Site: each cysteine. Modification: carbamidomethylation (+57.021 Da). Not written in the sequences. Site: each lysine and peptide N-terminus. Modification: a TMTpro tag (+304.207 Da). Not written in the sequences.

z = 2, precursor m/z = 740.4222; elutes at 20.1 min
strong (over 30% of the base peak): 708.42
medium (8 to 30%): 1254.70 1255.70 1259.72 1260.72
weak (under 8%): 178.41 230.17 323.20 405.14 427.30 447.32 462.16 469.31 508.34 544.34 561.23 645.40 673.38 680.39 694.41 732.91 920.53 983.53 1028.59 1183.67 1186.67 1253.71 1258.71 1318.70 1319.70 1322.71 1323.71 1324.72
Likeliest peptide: M[Oxidation]YTLEAK
Reliability: 60%
Also possible: -
Identified fragments: precursor-CH4SO(2+) 708.42, y6 1028.59

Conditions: Sample species: Homo sapiens. Protease: trypsin. Precursors were fragmented using HCD; instrument: Orbitrap Fusion Lumos.